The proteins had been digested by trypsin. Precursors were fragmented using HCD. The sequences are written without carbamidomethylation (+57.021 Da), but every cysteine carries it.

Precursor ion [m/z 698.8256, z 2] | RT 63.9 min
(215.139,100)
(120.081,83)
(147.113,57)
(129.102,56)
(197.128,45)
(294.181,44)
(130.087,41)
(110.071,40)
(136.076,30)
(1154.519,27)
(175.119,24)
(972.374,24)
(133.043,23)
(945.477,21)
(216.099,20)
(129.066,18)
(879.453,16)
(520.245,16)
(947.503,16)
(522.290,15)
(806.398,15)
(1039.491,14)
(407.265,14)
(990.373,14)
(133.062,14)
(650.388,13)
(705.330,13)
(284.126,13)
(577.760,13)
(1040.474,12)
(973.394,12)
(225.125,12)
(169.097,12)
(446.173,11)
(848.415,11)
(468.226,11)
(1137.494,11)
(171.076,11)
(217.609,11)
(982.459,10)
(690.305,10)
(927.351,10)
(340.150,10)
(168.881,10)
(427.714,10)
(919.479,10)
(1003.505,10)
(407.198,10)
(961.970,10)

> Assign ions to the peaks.
147.11,y1
294.18,y2
407.27,y3
522.29,y4
650.39,y5
879.45,y7
1039.49,y8
520.25,y8++
1154.52,y9
577.76,y9++
990.37,b8
129.10,y1-H2O
130.09,y1-NH3
1137.49,y9-NH3
225.13,b2-H2O
340.15,b3-H2O
972.37,b8-H2O
215.14,a2
690.31,prec-NH3++
120.08,imm(F)
133.04,imm(C(cam))

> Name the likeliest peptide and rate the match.
1) EIDCNDKDLFK, high

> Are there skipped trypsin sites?
1 in total, after K7.

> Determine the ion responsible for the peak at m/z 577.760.
m/z: 577.760 | Ion: y9++ | Description: the last 9 residues (DCNDKDLFK), charge 2+

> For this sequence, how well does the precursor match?
Calculated m/z 698.8243 implies an error of +1.9 ppm.

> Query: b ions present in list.
b8.